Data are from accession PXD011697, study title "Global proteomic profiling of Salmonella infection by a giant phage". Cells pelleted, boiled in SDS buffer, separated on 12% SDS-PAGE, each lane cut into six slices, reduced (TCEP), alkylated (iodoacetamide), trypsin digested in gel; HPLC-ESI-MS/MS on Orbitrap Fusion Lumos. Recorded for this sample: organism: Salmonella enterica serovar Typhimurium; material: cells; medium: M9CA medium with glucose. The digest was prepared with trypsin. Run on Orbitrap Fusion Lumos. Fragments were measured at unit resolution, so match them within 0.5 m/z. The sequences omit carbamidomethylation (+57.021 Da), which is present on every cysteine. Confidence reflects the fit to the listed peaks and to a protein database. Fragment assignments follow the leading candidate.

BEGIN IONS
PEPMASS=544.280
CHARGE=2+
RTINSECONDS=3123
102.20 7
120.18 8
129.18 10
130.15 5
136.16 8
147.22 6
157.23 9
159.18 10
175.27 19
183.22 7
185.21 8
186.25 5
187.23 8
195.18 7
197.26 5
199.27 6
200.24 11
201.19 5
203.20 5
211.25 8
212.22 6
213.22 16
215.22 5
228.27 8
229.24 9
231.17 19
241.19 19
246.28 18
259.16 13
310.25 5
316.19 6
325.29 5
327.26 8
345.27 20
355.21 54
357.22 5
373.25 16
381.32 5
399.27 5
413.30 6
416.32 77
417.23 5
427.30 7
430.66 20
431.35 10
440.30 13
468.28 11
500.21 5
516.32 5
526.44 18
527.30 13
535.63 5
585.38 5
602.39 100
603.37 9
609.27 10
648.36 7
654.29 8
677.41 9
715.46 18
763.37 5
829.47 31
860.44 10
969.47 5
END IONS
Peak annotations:
y1: 175.27
y2: 246.28
y3: 345.27
y4: 416.32
y5: 602.39
y6: 715.46
y7: 829.47
b2: 259.16
b3: 373.25
y1-H2O: 157.23
y2-H2O: 228.27
y2-NH3: 229.24
y3-H2O: 327.26
y4-NH3: 399.27
y5-NH3: 585.38
b2-H2O: 241.19
b3-H2O: 355.21
b4-H2O: 468.28
b5-H2O: 654.29
a1: 102.20
a2: 231.17
immonium W: 159.18
y4 isotope: 417.23
y5 isotope: 603.37
Best match: EENLWAVAR - 99%
PTMs: none
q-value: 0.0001
Measured neutral mass: 1086.545 Da